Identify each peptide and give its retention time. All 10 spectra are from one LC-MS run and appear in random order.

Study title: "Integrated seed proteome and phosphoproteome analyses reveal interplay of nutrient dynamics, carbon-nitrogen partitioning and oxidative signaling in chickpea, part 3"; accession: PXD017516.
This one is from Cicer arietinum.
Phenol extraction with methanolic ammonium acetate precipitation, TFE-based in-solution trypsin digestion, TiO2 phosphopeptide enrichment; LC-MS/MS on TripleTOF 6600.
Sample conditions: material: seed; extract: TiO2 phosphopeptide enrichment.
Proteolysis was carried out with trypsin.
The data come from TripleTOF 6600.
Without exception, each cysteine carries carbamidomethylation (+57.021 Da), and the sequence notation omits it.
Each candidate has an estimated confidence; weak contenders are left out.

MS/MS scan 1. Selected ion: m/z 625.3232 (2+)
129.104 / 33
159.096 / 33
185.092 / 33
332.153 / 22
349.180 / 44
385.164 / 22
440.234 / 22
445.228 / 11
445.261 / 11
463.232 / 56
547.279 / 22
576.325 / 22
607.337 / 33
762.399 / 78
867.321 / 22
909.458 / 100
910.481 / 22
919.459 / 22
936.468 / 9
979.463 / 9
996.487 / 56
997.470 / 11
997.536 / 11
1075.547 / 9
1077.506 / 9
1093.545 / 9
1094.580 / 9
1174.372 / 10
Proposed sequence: GVPSFWLNAMK
Reliability: 99%
Ion assignments: y7 = 909.46, y6 = 762.40, y8 = 996.49, y4 = 463.23, a2 = 129.10, internal-PS = 185.09, y9^2 = 547.28, y5 = 576.33, y8-NH3 = 979.46, y9-H2O = 1075.55, y9 = 1093.55
Retention time: 35.3 min

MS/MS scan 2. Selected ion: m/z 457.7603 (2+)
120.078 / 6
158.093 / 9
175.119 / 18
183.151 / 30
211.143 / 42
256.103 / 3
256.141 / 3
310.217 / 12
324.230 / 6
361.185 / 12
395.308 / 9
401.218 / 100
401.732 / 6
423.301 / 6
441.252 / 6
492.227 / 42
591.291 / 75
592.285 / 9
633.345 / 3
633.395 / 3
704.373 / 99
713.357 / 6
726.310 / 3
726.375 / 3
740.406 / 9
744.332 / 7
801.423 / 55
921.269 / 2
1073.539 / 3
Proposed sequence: IPLVMADR
Reliability: 99%
Ion assignments: y7^2 = 401.22, y6 = 704.37, y5 = 591.29, y7 = 801.42, b2 = 211.14, y4 = 492.23, a2 = 183.15, y1 = 175.12, y3 = 361.19, y1-NH3 = 158.09, b7 = 740.41, b3 = 324.23, b4 = 423.30, internal-PLVM = 441.25
Retention time: 25.6 min

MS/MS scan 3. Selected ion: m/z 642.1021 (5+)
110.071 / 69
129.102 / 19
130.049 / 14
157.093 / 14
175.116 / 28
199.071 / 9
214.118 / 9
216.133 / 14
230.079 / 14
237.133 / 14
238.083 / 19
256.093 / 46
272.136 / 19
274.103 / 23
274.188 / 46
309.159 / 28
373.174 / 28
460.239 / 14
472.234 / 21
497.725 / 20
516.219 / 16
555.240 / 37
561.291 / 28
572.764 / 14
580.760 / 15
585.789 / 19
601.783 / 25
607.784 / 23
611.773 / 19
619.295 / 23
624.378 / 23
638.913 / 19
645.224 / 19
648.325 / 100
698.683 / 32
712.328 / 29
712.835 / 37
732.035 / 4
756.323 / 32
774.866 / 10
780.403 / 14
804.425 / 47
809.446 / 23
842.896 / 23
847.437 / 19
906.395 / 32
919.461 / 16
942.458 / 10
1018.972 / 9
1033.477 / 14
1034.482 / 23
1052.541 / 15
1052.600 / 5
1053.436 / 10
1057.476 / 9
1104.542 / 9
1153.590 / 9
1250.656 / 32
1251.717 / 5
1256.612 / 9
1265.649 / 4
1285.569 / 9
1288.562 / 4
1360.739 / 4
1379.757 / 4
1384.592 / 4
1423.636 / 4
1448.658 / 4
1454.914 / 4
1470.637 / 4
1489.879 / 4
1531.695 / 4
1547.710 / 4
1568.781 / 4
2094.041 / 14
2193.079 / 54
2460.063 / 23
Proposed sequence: RDPADNSHTTTQVVHVYDHNDGVSTGEVR
Reliability: 99%
Ion assignments: y6 = 648.33, Imm-H = 110.07, y8 = 804.43, y2 = 274.19, b13^2 iso1 = 712.84, b7 = 756.32, b13^2 = 712.33, y1 = 175.12, y5 = 561.29, y15^2 = 842.90, b22 = 2460.06, b9^2 = 497.73, b2 = 272.14, y11^2 = 585.79, y9 = 919.46, y10 = 1033.48, y19-H2O = 2094.04, b18^2 = 1018.97, y12 = 1285.57, b13 = 1423.64, y13 = 1448.66, y14 = 1547.71
Retention time: 20.3 min

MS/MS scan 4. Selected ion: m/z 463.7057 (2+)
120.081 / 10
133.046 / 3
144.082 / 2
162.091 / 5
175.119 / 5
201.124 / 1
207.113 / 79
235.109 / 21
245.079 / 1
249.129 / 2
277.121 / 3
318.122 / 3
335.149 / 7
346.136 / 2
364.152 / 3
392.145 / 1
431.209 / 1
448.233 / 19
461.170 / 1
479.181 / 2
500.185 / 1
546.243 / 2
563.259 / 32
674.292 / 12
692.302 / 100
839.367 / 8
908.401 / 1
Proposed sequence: SFEDLCR
Reliability: 99%
Ion assignments: y5 = 692.30, a2 = 207.11, y4 = 563.26, b2 = 235.11, y3 = 448.23, y5-H2O = 674.29, Imm-F = 120.08, y6 = 839.37, y2 = 335.15, y1 = 175.12, internal-FE = 277.12, b3 = 364.15, y2-NH3 = 318.12, b4 = 479.18, b3-H2O = 346.14, internal-ED = 245.08, internal-FED = 392.15, y3-NH3 = 431.21, b4-H2O = 461.17
Retention time: 22.5 min

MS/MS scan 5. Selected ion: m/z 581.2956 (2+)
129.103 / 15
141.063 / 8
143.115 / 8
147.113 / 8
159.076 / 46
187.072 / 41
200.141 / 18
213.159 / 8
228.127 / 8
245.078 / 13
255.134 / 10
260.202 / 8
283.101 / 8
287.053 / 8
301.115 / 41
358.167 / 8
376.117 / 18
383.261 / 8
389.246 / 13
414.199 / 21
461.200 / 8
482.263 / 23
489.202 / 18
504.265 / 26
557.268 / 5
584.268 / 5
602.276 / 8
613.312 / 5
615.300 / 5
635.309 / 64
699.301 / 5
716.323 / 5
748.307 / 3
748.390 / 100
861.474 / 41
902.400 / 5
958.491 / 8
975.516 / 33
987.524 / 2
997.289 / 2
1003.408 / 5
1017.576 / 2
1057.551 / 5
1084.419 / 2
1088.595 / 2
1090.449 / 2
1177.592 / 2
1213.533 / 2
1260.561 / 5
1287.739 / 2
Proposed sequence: DANLLMDEIK
Reliability: 99%
Ion assignments: y6 = 748.39, y5 = 635.31, a2 = 159.08, b2 = 187.07, b3 = 301.12, y7 = 861.47, y8 = 975.52, y4 = 504.27, b4 = 414.20, internal-MDE = 376.12, internal-LMDE = 489.20, y1-H2O = 129.10, internal-DE = 245.08, y3 = 389.25, y1 = 147.11, b3-H2O = 283.10, y8-NH3 = 958.49, b8 = 902.40
Retention time: 31.3 min

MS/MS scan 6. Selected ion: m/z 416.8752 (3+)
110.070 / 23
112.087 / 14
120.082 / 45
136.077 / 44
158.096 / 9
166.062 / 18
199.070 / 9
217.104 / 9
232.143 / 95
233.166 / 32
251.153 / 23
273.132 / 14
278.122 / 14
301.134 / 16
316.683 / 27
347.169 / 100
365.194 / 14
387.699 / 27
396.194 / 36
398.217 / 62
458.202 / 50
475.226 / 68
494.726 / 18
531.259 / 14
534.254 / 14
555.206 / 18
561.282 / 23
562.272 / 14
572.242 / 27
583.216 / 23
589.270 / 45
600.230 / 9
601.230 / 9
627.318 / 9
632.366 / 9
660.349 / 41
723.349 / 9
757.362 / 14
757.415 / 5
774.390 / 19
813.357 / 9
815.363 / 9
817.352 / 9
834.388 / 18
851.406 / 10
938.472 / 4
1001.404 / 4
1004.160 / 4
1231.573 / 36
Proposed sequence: FIHYVNQDGR
Reliability: 99%
Ion assignments: y3 = 347.17, y2 = 232.14, y4 = 475.23, b3 = 398.22, y4-NH3 = 458.20, Imm-F = 120.08, y5 = 589.27, Imm-Y = 136.08, b5 = 660.35, a2 = 233.17, b6^2 = 387.70, y5-NH3 = 572.24, b4 = 561.28, Imm-H = 110.07, b6 = 774.39, y8^2 = 494.73, y7-NH3 = 834.39, Imm-R-NH3 = 112.09, b6-NH3 = 757.36, y7 = 851.41
Retention time: 19.2 min

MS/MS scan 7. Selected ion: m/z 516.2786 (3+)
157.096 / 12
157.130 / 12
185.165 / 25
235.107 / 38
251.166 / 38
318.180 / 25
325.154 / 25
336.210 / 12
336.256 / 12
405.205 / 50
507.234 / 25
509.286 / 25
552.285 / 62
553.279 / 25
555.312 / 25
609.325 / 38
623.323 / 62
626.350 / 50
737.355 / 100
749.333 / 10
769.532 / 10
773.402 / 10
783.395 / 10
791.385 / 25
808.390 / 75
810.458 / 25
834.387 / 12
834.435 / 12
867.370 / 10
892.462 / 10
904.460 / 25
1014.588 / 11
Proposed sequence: IVEVNALANAFSGNK
Reliability: 99%
Ion assignments: y7 = 737.36, y8 = 808.39, y5 = 552.29, y6 = 623.32, y4 = 405.21, b6 = 626.35, internal-FS = 235.11, b6-NH3 = 609.33, a2 = 185.17, y3 = 318.18, b5 = 555.31, b8 = 810.46, y9-NH3 = 904.46
Retention time: 32.5 min

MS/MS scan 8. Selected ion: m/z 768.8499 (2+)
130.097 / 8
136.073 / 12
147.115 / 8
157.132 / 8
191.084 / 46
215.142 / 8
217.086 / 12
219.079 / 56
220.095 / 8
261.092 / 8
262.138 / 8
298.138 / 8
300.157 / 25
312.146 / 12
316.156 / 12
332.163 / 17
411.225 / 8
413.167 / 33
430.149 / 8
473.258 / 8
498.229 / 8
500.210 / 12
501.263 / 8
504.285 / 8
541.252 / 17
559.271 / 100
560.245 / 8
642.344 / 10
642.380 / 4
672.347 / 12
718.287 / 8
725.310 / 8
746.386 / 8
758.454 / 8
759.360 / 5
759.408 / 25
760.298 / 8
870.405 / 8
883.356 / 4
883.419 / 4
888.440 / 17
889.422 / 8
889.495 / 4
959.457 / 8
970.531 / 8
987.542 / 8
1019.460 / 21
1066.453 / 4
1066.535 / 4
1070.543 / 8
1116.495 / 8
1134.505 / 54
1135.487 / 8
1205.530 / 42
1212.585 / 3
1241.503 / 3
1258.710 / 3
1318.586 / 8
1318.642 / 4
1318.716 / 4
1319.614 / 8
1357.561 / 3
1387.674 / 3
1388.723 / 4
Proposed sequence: SMIADMESLPEADK
Reliability: 99%
Ion assignments: y5 = 559.27, b2 = 219.08, y10 = 1134.51, a2 = 191.08, y11 = 1205.53, internal-PEAD = 413.17, internal-IAD = 300.16, y9 = 1019.46, b3 = 332.16, y5-H2O = 541.25, y8 = 888.44, y3-NH3 = 316.16, b5-H2O = 500.21, y6 = 672.35, y1 = 147.12, y2 = 262.14, internal-PEA = 298.14, internal-LPEA = 411.23, b7-H2O = 760.30, y8-H2O = 870.41, y10-H2O = 1116.50, y12 = 1318.64
Retention time: 30.0 min

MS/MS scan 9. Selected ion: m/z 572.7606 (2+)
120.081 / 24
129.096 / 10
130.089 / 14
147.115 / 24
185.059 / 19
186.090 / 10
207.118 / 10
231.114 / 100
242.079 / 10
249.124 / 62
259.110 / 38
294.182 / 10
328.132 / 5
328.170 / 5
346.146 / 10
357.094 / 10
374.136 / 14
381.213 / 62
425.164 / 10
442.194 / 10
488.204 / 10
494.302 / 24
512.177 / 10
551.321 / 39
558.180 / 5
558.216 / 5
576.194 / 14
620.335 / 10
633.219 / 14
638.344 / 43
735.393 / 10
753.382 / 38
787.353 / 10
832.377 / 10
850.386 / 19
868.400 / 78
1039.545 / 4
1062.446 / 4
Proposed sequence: EFDDSGISFK
Reliability: 99%
Ion assignments: y8 = 868.40, a2 = 249.12, y3 = 381.21, y6 = 638.34, y5 = 551.32, b2-H2O = 259.11, y7 = 753.38, Imm-F = 120.08, y1 = 147.12, y4 = 494.30, y8-H2O = 850.39, y1-NH3 = 130.09, b3-H2O = 374.14, b5-H2O = 576.19, b6-H2O = 633.22, y2 = 294.18, y6-H2O = 620.34
Retention time: 27.2 min

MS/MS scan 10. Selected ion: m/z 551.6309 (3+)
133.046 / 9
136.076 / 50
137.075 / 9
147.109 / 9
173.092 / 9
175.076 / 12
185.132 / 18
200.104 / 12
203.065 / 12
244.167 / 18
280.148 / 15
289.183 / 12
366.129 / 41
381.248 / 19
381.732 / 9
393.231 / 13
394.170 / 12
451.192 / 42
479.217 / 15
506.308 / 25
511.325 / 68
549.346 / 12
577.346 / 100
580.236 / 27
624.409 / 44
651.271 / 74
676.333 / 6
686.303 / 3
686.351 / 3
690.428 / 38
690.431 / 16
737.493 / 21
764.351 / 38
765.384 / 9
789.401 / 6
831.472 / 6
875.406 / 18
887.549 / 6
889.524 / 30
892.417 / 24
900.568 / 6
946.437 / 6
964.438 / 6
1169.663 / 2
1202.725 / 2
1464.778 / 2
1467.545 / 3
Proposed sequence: HAALIALAQIAEGCSK
Reliability: 99%
Ion assignments: b6 = 577.35, y6 = 651.27, y4 = 451.19, y7 = 764.35, b9 = 889.52, y5 = 580.24, b5 = 506.31, y8 = 892.42, y8-NH3 = 875.41, b7 = 690.43, b4 = 393.23, a6 = 549.35, internal-AQ = 200.10, y3 = 394.17, y9-NH3 = 946.44
Retention time: 31.5 min